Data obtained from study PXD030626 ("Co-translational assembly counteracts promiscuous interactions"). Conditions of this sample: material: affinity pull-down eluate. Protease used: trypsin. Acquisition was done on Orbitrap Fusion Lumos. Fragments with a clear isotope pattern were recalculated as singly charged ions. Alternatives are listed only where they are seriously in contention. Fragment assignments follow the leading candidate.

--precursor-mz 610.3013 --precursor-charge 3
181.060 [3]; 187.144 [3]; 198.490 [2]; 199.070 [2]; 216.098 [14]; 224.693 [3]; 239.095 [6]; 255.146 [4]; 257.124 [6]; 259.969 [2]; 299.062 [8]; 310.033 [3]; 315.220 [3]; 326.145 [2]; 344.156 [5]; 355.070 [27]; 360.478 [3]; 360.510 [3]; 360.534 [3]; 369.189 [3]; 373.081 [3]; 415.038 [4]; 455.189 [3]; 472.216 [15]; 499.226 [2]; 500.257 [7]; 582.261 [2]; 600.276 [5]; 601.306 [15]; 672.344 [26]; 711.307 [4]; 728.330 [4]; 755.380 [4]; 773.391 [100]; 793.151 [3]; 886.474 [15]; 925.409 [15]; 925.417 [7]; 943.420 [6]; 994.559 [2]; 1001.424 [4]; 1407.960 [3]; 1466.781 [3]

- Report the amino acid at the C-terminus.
  Arginine, R.

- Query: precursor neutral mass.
  In daltons, 1827.882, from (m/z − 1.00728) × 3.

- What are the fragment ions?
  199.070 b2-NH3, 216.098 b2, 255.146 y2-NH3, 257.124 int. QQ, 326.145 b3-H2O, 344.156 b3, 369.189 y3-NH3, 455.189 b4-NH3, 472.216 b4, 499.226 int. QQQN, 500.257 y4, 582.261 b5-H2O, 600.276 b5, 601.306 y5, 672.344 y6, 711.307 b6-NH3, 728.330 b6, 755.380 y7-H2O, 773.391 y7, 886.474 y8, 925.409 b8-H2O, 943.420 b8

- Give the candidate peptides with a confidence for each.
  SQQQQQNTITATNNPR [99%]

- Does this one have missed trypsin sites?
  No.

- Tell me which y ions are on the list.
  y4, y5, y6, y7 and y8.

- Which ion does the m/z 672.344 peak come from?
  The identity of the m/z 672.344 peak is y6: the last 6 residues (ATNNPR), charge 1+.